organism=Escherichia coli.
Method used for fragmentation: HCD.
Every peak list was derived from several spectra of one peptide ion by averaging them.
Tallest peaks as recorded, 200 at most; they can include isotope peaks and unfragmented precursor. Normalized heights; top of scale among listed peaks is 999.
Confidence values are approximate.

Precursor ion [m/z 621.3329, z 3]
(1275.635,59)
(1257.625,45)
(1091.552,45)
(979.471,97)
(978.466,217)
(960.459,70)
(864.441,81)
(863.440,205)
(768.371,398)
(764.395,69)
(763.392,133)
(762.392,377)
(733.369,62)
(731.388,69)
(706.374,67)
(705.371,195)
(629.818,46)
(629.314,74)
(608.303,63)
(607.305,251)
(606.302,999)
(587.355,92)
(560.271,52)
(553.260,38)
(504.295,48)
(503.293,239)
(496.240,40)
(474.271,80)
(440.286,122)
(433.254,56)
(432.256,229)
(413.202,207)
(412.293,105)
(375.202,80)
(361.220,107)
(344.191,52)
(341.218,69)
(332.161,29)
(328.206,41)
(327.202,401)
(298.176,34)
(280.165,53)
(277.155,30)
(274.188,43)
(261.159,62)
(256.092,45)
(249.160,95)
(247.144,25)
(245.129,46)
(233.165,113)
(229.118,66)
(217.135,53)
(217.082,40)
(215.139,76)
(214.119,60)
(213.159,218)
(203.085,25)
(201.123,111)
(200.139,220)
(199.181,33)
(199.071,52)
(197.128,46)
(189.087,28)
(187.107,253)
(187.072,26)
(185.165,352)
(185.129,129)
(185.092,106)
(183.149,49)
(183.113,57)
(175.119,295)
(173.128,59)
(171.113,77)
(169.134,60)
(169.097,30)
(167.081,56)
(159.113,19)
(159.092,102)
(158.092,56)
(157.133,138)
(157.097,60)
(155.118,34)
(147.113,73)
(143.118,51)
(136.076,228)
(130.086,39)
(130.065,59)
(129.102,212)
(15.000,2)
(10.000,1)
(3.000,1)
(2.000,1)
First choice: VLNIFPSIDTGVCAASVR (secure)
Modified residues: none | Calculated monoisotopic mass: 1860.9768 Da | Share of listed intensity explained: 75% | Organism: Escherichia coli
Assignments: 129.102 (internal-GV-CO), 157.097 (internal-GV), 158.092 (y1-NH3), 159.113 (internal-SV-CO), 167.081 (internal-PS-H2O), 169.097 (internal-SV-H2O), 173.128 (internal-SI-CO), 175.119 (y1), 183.113 (internal-SI-H2O), 185.092 (internal-PS), 185.165 (a2), 187.107 (internal-SV), 189.087 (internal-DT-CO), 199.071 (internal-DT-H2O), 201.123 (internal-SI), 203.085 (internal-VC), 213.159 (b2), 217.082 (internal-DT), 217.135 (internal-FP-CO), 229.118 (internal-ID), 233.165 (internal-IF-CO), 245.129 (internal-FP), 261.159 (internal-IF), 274.188 (y2), 280.165 (internal-PSI-H2O), 298.176 (internal-PSI), 327.202 (b3), 328.206 (b3 M+1), 332.161 (internal-FPS), 341.218 (internal-LNI), 344.191 (y3-NH3), 361.220 (y3), 375.202 (internal-NIF), 412.293 (a4), 413.202 (internal-PSID), 432.256 (y4), 433.254 (y4 M+1), 440.286 (b4), 503.293 (y5), 504.295 (y5 M+1), 587.355 (b5), 606.302 (y6), 607.305 (y6 M+1), 608.303 (y6 M+2), 629.314 (y13-H2O 2+), 629.818 (y13-H2O 2+ M+1), 705.371 (y7), 706.374 (y7 M+1), 762.392 (y8), 763.392 (y8 M+1), 764.395 (y8 M+2), 863.440 (y9), 864.441 (y9 M+1), 960.459 (y10-H2O), 978.466 (y10), 979.471 (y10 M+1), 1091.552 (y11), 1257.625 (y13-H2O), 1275.635 (y13)